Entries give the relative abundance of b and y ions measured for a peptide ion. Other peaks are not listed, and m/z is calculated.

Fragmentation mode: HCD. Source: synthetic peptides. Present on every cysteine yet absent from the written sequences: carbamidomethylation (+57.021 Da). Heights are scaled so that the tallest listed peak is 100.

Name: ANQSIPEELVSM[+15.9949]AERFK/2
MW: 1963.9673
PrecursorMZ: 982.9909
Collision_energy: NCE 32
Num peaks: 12
186.087 2 b2
314.146 5 b3
401.178 13 b4
450.282 2 y3
514.262 3 b5
726.364 12 y12++
782.906 2 y13++
884.429 4 y7
890.451 1 y15++
983.498 100 y8
1096.582 1 y9
1451.720 27 y12

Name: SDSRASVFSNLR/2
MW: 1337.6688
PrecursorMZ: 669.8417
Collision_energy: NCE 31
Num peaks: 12
175.119 4 y1
446.199 2 b4
489.278 1 y4
568.812 100 y10++
636.346 3 y5
703.337 2 b7
735.415 2 y6
822.447 4 y7
850.405 2 b8
893.484 5 y8
1051.480 3 b10
1164.564 1 b11

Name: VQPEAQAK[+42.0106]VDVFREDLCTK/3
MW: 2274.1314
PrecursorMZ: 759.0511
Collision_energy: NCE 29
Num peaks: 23
147.113 2 y1
228.134 32 b2
248.160 4 y2
408.191 5 y3
521.275 8 y4
584.295 4 y9++
636.302 1 y5
641.808 2 y10++
691.343 3 y11++
765.345 1 y6
776.395 5 y12++
811.914 12 y13++
875.943 9 y14++
911.462 28 y15++
921.446 1 y7
975.983 9 y16++
1024.510 100 y17++
1068.514 2 y8
1167.583 5 y9
1282.610 4 y10
1381.678 3 y11
1551.784 2 y12
1622.821 2 y13

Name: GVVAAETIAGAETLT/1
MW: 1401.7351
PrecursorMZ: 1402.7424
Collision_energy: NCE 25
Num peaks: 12
527.282 17 b6
628.330 35 b7
662.336 23 y7
741.414 61 b8
775.420 11 y8
812.451 100 b9
869.473 50 b10
876.467 10 y9
940.510 85 b11
1069.552 77 b12
1147.584 11 y12
1170.600 77 b13

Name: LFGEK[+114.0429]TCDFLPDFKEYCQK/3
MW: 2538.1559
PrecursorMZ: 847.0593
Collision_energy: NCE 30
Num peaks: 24
261.160 29 b2
318.181 10 b3
435.202 9 y3
447.224 7 b4
501.739 25 y7++
598.265 11 y4
607.779 83 y9++
664.321 10 y10++
689.362 7 b5
727.308 20 y5
737.855 10 y11++
790.409 8 b6
855.403 12 y6
875.384 18 y13++
925.908 18 y14++
1002.471 23 y7
1046.977 14 y15++
1065.467 22 b8
1140.009 36 y17++
1212.535 17 b9
1213.543 25 y18++
1214.551 100 y9
1325.620 14 b10
1327.635 14 y10

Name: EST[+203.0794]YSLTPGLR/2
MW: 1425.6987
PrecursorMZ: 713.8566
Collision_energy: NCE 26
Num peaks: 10
175.119 5 y1
217.082 7 b2
345.224 2 y3
372.224 1 y7++
442.277 100 y4
453.756 4 y8++
543.325 75 y5
656.409 38 y6
743.441 77 y7
906.504 24 y8

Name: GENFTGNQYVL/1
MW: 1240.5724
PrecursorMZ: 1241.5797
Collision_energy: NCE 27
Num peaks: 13
301.114 21 b3
448.183 20 b4
522.292 8 y4
549.230 30 b5
606.252 13 b6
636.335 8 y5
720.295 44 b7
794.404 21 y7
848.353 100 b8
941.473 13 y8
1011.417 92 b9
1055.516 11 y9
1110.485 75 b10

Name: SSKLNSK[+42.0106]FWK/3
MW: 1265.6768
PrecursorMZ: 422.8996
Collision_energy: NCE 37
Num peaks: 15
147.113 80 y1
175.071 15 b2
303.166 13 b3
325.687 2 y4++
333.192 100 y2
416.250 39 b4
426.224 7 y6++
480.261 72 y3
530.293 20 b5
546.814 4 y8++
617.325 21 b6
650.366 20 y4
737.398 25 y5
851.441 29 y6
964.525 27 y7